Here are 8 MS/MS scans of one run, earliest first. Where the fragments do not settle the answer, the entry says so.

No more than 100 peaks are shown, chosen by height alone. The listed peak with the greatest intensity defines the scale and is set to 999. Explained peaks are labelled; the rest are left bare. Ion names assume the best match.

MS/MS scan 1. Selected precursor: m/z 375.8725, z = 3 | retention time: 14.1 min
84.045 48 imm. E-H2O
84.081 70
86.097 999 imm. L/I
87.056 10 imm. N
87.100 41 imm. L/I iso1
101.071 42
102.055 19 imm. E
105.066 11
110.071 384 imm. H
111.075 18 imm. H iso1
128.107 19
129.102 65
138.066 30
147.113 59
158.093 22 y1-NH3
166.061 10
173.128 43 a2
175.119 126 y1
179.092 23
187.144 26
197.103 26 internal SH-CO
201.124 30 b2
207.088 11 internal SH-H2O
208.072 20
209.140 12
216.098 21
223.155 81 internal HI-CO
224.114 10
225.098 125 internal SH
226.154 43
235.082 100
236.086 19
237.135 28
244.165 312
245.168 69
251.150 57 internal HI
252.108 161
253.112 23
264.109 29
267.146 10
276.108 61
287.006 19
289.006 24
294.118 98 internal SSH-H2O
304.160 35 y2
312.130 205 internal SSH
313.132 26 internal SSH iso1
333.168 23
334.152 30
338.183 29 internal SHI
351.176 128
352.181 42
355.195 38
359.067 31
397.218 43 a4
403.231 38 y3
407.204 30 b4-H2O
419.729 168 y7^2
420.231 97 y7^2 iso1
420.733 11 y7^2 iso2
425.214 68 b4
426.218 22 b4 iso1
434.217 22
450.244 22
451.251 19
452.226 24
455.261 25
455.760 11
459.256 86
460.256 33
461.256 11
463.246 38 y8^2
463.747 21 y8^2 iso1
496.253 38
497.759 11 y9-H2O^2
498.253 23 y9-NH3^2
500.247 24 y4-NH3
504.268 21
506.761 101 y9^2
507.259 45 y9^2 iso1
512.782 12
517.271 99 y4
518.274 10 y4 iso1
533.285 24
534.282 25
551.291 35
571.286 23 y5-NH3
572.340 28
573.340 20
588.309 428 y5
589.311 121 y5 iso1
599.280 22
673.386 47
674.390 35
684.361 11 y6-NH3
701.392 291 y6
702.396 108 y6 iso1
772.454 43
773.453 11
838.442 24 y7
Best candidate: LSSHIANVER
Confidence in the match: near certain, 99%
PTMs: none; Share of listed intensity explained: 66%; Precursor neutral mass: 1124.596 Da

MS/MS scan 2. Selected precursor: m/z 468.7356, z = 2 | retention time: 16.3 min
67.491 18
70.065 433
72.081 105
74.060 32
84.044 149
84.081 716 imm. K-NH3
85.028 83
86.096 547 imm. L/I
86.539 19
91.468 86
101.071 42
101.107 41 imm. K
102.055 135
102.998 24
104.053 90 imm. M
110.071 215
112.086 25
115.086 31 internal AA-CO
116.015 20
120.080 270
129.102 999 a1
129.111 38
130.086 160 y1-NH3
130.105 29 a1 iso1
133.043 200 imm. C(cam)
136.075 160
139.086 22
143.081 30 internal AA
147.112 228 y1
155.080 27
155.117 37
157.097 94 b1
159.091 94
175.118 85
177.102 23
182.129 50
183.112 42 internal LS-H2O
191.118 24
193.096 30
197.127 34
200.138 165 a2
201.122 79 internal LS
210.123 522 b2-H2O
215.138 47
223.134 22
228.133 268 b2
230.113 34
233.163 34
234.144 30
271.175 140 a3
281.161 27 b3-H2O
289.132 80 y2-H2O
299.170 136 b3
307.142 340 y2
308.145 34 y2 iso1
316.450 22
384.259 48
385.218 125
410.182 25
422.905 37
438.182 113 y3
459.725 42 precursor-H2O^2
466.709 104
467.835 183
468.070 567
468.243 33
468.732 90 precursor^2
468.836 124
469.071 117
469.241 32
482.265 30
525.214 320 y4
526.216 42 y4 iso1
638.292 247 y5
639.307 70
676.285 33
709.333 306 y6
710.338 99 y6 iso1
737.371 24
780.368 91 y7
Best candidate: [Formyl]-KAALSMC[Carbamidomethyl]K
Confidence in the match: likely, 75%
Could also be: K[Formyl]AALSMC[Carbamidomethyl]K [long shot, 15%]
Too few site-determining ions to place the modification firmly.
Taxon: Homo sapiens; Precursor neutral mass: 935.457 Da

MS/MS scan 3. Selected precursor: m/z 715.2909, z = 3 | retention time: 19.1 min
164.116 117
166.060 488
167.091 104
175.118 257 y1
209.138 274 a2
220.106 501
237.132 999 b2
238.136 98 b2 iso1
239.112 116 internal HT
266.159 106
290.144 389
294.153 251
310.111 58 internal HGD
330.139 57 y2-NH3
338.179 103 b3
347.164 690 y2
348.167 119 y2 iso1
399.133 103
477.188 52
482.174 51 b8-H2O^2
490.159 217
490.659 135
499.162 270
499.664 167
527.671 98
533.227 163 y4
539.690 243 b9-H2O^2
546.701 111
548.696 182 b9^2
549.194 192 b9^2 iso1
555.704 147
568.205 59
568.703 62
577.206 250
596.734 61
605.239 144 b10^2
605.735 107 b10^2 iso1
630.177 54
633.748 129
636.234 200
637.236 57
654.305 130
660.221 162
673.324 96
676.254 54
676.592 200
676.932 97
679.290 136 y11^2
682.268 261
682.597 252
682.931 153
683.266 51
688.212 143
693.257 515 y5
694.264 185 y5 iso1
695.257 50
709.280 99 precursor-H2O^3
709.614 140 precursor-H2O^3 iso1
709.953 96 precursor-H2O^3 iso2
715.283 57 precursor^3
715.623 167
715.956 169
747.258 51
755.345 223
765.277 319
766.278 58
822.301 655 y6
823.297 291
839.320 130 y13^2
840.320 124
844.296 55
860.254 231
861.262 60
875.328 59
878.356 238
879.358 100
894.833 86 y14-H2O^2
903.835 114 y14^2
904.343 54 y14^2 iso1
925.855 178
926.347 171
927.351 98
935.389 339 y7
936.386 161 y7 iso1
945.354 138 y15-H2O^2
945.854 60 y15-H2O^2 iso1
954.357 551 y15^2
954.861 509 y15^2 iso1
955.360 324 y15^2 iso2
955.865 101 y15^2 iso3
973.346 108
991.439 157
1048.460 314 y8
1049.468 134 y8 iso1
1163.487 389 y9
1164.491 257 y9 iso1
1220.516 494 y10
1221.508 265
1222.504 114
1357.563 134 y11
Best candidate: VHTEC[Carbamidomethyl]C[Carbamidomethyl]HGDLLEC[Carbamidomethyl]ADD[Carbamidomethyl]R
Confidence in the match: likely, 65%
Could also be: VHTEC[Carbamidomethyl]C[Carbamidomethyl]HGDLLEC[Carbamidomethyl]AD[Carbamidomethyl]DR [long shot, 10%]
Too few site-determining ions to place the modification firmly.
Precursor neutral mass: 2142.851 Da

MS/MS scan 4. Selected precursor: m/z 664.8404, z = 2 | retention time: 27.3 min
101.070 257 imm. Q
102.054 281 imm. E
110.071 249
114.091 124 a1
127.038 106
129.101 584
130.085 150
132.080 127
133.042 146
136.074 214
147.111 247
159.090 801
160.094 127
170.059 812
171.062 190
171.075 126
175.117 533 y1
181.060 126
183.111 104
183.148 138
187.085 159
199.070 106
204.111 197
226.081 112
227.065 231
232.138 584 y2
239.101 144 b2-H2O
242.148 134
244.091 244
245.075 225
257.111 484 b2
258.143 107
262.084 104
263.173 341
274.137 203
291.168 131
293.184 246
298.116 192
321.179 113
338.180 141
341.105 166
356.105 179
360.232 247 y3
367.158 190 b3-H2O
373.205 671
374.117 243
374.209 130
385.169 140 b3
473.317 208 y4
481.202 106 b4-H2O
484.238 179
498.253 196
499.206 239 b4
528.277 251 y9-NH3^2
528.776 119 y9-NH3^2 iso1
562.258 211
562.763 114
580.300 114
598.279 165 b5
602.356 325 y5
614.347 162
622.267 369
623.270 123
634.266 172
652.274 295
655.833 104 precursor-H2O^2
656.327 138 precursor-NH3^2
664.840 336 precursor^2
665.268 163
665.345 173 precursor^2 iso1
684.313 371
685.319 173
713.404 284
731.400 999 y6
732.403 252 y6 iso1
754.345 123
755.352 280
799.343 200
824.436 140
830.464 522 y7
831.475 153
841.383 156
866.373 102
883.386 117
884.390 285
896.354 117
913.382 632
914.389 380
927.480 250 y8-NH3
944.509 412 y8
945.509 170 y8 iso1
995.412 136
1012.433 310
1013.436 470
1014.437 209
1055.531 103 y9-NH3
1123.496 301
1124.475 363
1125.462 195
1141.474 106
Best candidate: [Formyl]-IDQNVEELKGR
Confidence in the match: likely, 80%
Precursor neutral mass: 1327.666 Da

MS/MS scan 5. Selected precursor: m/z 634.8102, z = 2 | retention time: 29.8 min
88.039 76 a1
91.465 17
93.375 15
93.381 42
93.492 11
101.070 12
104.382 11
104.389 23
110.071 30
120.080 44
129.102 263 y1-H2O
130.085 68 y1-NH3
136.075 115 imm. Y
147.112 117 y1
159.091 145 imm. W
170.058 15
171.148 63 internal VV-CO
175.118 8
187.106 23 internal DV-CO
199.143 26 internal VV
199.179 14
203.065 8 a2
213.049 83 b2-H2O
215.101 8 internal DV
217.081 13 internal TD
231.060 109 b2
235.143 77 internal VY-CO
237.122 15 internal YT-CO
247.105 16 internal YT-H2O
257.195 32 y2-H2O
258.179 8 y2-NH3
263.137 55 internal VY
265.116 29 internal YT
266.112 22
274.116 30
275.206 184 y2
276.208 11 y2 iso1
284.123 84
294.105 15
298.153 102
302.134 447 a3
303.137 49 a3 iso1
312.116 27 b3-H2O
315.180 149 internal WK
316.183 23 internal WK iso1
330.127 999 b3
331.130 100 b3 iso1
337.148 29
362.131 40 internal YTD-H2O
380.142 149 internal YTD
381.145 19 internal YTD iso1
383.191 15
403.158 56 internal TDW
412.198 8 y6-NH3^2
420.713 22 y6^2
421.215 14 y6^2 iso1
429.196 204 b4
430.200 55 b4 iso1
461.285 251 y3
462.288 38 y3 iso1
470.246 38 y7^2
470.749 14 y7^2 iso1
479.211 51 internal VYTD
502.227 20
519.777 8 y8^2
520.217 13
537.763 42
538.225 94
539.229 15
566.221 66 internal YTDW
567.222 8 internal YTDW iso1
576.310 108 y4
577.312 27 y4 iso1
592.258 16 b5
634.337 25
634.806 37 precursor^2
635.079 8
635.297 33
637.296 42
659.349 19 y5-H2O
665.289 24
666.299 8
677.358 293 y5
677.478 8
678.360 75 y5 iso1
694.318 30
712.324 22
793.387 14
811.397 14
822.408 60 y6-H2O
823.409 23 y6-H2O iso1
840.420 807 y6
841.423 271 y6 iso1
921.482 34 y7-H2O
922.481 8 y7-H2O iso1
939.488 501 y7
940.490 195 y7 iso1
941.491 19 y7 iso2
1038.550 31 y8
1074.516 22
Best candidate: [Formyl]-SDVVYTDWKK
Confidence in the match: very likely, 85%
PTMs: formylation on the N-terminus; Share of listed intensity explained: 88%; Taxon: Homo sapiens; Precursor neutral mass: 1267.606 Da

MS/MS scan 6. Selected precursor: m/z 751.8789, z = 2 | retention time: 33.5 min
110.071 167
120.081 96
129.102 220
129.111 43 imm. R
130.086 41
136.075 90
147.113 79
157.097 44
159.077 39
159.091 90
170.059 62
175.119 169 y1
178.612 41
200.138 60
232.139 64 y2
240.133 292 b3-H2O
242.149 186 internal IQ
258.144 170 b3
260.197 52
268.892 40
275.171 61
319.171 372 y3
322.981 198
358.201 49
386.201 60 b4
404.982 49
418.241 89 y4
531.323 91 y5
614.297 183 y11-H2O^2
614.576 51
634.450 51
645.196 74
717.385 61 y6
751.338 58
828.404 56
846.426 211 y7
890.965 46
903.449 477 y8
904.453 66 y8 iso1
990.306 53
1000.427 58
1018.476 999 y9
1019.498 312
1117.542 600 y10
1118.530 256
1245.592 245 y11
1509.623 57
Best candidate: GSIQVDGEE[Carbamidomethyl]LVSGR
Confidence in the match: likely, 70%
Precursor neutral mass: 1501.743 Da

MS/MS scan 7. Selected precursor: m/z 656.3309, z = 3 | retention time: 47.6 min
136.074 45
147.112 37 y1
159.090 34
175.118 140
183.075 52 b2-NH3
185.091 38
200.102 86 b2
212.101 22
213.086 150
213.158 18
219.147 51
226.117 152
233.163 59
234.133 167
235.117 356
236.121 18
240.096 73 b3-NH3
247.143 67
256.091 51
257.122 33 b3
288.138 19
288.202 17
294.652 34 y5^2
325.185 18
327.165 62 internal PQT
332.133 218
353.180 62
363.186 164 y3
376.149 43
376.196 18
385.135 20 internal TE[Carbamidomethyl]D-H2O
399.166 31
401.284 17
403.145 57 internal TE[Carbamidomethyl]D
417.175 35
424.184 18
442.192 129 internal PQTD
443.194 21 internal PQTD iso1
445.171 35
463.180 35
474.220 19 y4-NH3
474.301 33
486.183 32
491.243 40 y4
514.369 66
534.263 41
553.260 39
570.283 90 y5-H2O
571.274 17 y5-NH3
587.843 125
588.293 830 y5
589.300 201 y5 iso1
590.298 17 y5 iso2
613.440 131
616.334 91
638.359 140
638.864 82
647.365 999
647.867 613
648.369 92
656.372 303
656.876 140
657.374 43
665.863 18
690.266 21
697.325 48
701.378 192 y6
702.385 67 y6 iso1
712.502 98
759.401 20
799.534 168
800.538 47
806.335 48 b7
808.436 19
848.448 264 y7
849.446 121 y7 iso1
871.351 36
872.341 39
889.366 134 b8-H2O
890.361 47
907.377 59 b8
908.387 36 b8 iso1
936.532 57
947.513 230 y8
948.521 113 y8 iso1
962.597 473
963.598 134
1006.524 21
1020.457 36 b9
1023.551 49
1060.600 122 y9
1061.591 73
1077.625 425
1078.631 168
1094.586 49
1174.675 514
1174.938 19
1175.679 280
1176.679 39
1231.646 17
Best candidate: AQGFTE[Carbamidomethyl]DTIVFLPQTDK
Confidence in the match: long shot, 35%
Could also be: AQGFTED[Carbamidomethyl]TIVFLPQTDK [long shot, 35%]
Too few site-determining ions to place the modification firmly.
Precursor neutral mass: 1965.971 Da

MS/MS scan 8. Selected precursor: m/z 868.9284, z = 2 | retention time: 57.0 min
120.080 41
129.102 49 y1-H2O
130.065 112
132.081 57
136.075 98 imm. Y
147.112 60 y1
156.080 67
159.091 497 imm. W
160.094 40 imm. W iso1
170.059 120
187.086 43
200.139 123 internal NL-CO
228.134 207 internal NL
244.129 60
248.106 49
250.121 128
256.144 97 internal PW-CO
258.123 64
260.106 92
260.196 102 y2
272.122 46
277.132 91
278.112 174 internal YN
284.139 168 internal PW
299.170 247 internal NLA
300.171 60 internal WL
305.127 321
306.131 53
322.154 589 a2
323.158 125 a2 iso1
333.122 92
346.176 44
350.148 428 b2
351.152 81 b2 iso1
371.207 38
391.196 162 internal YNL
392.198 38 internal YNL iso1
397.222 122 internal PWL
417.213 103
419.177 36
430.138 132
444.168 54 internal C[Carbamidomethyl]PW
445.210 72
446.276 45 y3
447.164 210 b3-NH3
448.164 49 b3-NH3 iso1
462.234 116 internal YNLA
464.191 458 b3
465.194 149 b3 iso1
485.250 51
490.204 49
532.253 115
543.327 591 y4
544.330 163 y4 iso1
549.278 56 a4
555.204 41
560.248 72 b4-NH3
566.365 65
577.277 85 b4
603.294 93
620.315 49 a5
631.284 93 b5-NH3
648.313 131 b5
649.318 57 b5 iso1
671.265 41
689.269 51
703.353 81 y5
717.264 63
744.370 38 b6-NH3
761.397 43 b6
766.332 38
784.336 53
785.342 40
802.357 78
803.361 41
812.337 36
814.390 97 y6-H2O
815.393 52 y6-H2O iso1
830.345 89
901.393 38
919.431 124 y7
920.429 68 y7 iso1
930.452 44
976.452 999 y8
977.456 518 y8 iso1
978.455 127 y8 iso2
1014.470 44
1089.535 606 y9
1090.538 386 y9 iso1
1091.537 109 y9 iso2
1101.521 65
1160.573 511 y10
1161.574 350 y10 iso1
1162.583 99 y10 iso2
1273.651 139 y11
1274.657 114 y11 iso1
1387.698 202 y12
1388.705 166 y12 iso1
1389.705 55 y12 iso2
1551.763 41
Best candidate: WYNLAIGST[Formyl]C[Carbamidomethyl]PWLK
Confidence in the match: toss-up, 50%
Could also be: WYNLAIGS[Formyl]TC[Carbamidomethyl]PWLK [toss-up, 40%]
Too few site-determining ions to place the modification firmly.
Taxon: Homo sapiens; Precursor neutral mass: 1735.842 Da

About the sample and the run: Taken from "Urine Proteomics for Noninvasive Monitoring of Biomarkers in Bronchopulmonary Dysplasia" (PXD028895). Species sampled: Homo sapiens. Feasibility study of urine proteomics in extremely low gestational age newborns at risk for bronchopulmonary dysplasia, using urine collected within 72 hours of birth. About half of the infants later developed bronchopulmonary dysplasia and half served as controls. Recorded for this sample: material: urine; time: within 72 hours of birth; extract: MStern Blotting tryptic digest. Digestion protease: trypsin. Mass spectrometer Q Exactive, fragmentation HCD.